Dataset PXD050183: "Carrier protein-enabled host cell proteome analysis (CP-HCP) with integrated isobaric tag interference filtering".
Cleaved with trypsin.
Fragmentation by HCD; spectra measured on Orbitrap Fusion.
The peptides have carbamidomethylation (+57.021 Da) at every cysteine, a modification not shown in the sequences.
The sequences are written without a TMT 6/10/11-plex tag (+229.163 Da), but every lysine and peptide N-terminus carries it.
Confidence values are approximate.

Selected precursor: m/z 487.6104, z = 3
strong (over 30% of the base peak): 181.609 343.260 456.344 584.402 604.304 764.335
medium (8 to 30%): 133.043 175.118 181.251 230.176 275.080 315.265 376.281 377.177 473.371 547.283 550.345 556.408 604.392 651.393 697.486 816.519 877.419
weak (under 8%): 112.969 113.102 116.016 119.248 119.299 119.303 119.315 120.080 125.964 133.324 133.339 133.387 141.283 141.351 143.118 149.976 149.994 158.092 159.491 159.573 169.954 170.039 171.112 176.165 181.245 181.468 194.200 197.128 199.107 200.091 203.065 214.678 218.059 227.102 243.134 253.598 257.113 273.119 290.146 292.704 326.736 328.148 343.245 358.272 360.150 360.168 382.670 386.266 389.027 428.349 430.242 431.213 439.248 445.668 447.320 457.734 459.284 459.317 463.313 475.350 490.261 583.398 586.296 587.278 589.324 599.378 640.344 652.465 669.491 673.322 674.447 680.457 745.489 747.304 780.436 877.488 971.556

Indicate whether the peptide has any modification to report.
No reportable modification.

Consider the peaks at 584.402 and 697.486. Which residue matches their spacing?
A residue mass of 113.084, that of leucine or isoleucine (L/I), matches the observed gap of 113.084.

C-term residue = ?
The residue is arginine (R).

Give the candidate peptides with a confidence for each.
  IIQICGGLSDR (confident, 99%)

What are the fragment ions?
m/z 133.043: immonium C(cam)
m/z 143.118: internal-GL-CO
m/z 158.092: y(1)-NH3
m/z 171.112: internal-GL
m/z 175.118: y(1)
m/z 203.065: internal-SD
m/z 218.059: internal-CG
m/z 273.119: y(2)-NH3
m/z 275.080: internal-CGG
m/z 290.146: y(2)
m/z 360.150: y(3)-NH3
m/z 377.177: y(3)
m/z 382.670: y(7)++
m/z 490.261: y(4)
m/z 547.283: y(5)
m/z 556.408: a(3)
m/z 584.402: b(3)
m/z 586.296: y(6)-H2O
m/z 587.278: y(6)-NH3
m/z 604.304: y(6)
m/z 680.457: b(4)-NH3
m/z 697.486: b(4)
m/z 747.304: y(7)-NH3
m/z 764.335: y(7)
m/z 877.419: y(8)
m/z 971.556: b(7)

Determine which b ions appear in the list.
b3, b4 and b7.